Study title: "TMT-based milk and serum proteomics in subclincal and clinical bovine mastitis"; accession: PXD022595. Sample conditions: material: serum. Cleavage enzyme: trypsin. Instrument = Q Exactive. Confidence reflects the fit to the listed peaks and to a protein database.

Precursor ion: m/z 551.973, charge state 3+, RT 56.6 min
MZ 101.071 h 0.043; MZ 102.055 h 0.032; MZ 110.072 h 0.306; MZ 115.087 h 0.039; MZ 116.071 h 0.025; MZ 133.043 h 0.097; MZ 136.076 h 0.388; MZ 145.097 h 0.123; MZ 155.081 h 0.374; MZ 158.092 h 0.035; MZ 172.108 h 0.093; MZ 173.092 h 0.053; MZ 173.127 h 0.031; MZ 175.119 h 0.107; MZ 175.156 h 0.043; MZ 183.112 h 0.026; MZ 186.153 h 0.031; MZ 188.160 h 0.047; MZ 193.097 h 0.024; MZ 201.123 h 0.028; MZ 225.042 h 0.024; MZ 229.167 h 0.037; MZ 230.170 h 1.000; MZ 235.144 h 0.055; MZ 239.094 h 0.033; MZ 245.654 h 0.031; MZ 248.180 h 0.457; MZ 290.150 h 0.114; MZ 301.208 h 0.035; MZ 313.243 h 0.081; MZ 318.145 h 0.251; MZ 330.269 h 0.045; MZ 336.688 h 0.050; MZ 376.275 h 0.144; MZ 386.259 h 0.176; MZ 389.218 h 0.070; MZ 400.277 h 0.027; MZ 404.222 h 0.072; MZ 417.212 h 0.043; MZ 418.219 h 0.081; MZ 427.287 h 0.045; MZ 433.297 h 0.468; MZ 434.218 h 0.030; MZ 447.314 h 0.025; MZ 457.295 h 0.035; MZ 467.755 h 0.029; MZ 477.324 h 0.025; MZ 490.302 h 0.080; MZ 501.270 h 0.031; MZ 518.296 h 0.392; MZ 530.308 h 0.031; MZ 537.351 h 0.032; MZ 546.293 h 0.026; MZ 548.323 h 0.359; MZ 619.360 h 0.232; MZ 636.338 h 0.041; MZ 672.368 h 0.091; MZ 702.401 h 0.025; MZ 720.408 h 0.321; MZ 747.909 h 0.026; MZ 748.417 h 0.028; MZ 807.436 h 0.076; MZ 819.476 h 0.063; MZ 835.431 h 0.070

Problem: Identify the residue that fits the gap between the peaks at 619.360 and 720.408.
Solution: Subtraction gives 101.048, which matches the residue mass of threonine (T) (101.048).

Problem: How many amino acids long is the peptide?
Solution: Number of residues: 11.

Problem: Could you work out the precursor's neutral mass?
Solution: Using (m/z − 1.00728) × 3, the mass is 1652.897 Da.

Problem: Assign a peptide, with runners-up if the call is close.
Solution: C[Carbamidomethyl]K[TMT6plex]PGYVTADGK[TMT6plex]
How sure: 99%

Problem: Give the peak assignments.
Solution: 133.04 -> a(1), 136.08 -> immonium Y, 145.10 -> int. TA-CO, 155.08 -> int. PG, 173.09 -> int. TA, 173.13 -> int. VT-CO, 183.11 -> int. VT-H2O, 201.12 -> int. VT, 230.17 -> cleaved tag, 318.15 -> int. PGY, 336.69 -> b(4)++, 376.28 -> y(1), 417.21 -> int. PGYV, 418.22 -> b(5)++, 433.30 -> y(2), 467.76 -> b(6)++, 490.30 -> a(2), 501.27 -> b(2)-NH3, 518.30 -> b(2), 530.31 -> y(3)-H2O, 546.29 -> p-NH3+++, 548.32 -> y(3), 619.36 -> y(4), 672.37 -> b(4), 702.40 -> y(5)-H2O, 720.41 -> y(5), 807.44 -> a(5), 819.48 -> y(6), 835.43 -> b(5)

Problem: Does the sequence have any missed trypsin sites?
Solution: No missed cleavages.

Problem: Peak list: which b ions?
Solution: b2, b4, b5 and b6.